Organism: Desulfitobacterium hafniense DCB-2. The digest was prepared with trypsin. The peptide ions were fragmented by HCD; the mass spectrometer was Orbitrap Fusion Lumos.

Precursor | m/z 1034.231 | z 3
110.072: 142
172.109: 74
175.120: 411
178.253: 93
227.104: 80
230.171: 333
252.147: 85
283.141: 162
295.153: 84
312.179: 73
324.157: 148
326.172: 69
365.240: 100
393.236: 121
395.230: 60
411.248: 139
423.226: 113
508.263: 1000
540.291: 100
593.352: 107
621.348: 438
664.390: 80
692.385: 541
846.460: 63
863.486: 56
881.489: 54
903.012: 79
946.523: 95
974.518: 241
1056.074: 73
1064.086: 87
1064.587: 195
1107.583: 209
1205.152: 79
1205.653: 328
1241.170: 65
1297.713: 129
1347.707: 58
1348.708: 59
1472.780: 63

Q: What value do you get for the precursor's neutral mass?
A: (m/z − 1.00728) × 3 = 3099.671 Da.

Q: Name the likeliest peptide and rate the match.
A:
1. [+229.1629]-YDLAPGQPPEVLNITRPEVIEEVHR	99%

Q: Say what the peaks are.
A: 175.120 [y1]; 312.179 [y2]; 411.248 [y3]; 540.291 [y4]; 881.489 [y7]; 1107.583 [y9]; 1064.086 [y18^2+]; 1205.152 [y21^2+]; 393.236 [b1]; 508.263 [b2]; 621.348 [b3]; 692.385 [b4]; 846.460 [b6]; 974.518 [b7]; 295.153 [y2-NH3]; 863.486 [y7-H2O]; 1347.707 [y11-NH3]; 365.240 [a1]; 593.352 [a3]; 664.390 [a4]; 946.523 [a7]; 227.104 [internal PE]; 283.141 [internal PGQ]; 324.157 [internal PPE]; 326.172 [internal PEV]; 423.226 [internal PPEV]; 110.072 [immonium H]; 230.171 [cleaved tag]; 1064.587 [y18^2+ isotope]; 1348.708 [y11-NH3 isotope]

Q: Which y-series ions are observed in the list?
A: y1, y2, y3, y4, y7, y9, y18 and y21.

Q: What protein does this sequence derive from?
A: Homocysteine S-methyltransferase (Dhaf_0839, B8FX16), residues 22 to 46.

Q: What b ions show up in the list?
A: b1, b2, b3, b4, b6 and b7.